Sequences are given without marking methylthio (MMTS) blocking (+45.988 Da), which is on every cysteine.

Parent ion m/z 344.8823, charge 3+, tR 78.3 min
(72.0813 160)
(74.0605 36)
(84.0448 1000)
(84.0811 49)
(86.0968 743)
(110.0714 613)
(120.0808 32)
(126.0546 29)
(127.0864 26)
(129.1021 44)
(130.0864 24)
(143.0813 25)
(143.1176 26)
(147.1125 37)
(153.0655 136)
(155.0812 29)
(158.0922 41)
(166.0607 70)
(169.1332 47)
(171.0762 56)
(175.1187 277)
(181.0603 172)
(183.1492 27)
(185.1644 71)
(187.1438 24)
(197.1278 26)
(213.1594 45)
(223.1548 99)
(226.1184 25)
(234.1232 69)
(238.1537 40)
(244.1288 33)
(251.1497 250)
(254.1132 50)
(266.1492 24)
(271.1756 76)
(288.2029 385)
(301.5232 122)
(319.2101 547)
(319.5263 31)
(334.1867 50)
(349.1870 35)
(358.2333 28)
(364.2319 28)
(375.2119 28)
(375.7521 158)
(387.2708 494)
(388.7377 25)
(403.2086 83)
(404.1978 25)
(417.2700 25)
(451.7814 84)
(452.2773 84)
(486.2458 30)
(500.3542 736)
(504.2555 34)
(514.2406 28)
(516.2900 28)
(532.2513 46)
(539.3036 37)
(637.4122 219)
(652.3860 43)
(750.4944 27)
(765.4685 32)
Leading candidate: LGPLLNHLR
Assignment confidence: confident
PTMs: none; Chemical formula: C47H81N15O11; Calculated monoisotopic mass: 1031.6240 Da; Precursor mass error: +1.0 ppm; Protein's organism: Saccharomyces cerevisiae; Neutral mass: 1031.625 Da
Identified fragments:
L/I immonium	86.10
H immonium	110.07
a2	143.12
y1-NH3	158.09
y1	175.12
y2-NH3	271.18
y2	288.20
y4	539.30
y5	652.39
y6	765.47

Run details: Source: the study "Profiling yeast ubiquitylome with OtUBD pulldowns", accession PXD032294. Sample origin: Saccharomyces cerevisiae. Conditions of this sample: material: whole cell lysate, affinity pulldown eluate; medium: YPD; time: mid-exponential phase. The protein sample was treated with trypsin for digestion. MS instrument: Q Exactive.